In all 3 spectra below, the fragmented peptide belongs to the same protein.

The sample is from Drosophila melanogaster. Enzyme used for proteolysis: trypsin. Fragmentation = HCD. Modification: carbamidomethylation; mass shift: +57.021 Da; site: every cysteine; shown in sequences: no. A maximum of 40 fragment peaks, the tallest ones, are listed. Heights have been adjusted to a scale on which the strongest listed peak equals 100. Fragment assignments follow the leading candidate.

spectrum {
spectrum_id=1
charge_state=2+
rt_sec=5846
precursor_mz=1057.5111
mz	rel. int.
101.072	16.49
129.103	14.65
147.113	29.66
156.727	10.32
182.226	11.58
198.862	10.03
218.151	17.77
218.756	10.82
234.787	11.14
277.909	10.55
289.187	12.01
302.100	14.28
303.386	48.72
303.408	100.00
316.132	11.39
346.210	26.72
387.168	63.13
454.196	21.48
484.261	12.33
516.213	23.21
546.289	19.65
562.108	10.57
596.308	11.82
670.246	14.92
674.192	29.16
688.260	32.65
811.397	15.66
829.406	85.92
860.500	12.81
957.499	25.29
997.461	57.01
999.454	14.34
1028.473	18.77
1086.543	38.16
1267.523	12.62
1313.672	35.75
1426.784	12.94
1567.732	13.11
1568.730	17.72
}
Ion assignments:
147.113: y1
218.151: y2
289.187: y3
346.210: y4
546.289: y6
829.406: y9
957.499: y10
1086.543: y11
1313.672: y13
387.168: b3
516.213: b4
688.260: b6
1028.473: b9
1568.730: b14
129.103: y1-H2O
811.397: y9-H2O
670.246: b6-H2O
302.100: internal-EGD
101.072: immonium Q
Candidate: (pyro)-QFQEGDINIEKPADAEGAAK
Confidence in the match: confident

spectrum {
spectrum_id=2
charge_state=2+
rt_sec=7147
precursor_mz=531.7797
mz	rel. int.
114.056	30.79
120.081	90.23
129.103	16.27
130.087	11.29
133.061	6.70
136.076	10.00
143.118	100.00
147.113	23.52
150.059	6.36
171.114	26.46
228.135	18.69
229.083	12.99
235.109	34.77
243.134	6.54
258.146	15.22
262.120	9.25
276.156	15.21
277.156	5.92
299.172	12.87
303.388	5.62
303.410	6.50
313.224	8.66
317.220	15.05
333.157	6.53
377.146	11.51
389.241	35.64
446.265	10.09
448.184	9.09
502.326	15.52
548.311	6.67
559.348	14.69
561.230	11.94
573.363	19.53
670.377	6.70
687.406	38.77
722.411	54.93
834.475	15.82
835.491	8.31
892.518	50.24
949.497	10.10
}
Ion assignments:
147.113: y1
276.156: y2
389.241: y3
502.326: y4
573.363: y5
687.406: y6
834.475: y7
949.497: y8
114.056: b1
229.083: b2
561.230: b5
129.103: y1-H2O
130.087: y1-NH3
258.146: y2-H2O
670.377: y6-NH3
243.134: internal-LE
262.120: internal-FN
299.172: internal-NAI
333.157: internal-FNA
377.146: internal-DFN
448.184: internal-DFNA
120.081: immonium F
Candidate: (ac)-ADFNAILEK
Confidence in the match: confident
Probably co-isolated: GLGIYLEGLK, 2+, precursor 531.82. Ions: b2 171.114, b3 228.135, y3 317.220, y4 446.265, y5 559.348, y6 722.411, y7 835.491, y8 892.518

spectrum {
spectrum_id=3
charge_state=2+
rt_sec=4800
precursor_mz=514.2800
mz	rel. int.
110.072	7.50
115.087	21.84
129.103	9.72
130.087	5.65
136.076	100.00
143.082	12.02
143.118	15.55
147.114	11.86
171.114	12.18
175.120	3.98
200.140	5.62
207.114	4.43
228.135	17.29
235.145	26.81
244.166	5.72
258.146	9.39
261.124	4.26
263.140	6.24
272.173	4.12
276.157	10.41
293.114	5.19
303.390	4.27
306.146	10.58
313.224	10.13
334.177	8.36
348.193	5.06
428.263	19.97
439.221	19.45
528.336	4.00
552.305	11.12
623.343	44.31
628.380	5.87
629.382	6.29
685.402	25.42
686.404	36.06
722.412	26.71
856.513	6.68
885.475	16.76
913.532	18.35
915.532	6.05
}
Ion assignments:
147.114: y1
276.157: y2
439.221: y3
552.305: y4
623.343: y5
722.412: y6
885.475: y7
143.082: b2
306.146: b3
129.103: y1-H2O
130.087: y1-NH3
258.146: y2-H2O
115.087: a2
143.118: internal-VA-CO
171.114: internal-VA
235.145: internal-YV-CO
263.140: internal-YV
293.114: internal-YE
334.177: internal-AYV
348.193: internal-ALY
136.076: immonium Y
Candidate: AAYVALYEK
Confidence in the match: confident

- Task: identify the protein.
  Acyl-CoA binding protein 5 (Acbp5, Q9VSP9).

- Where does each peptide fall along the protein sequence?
  ADFNAILEK (2-10), QFQEGDINIEKPADAEGAAK (32-51), AAYVALYEK (68-76).

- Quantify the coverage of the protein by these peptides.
  38 of its 82 residues (46%).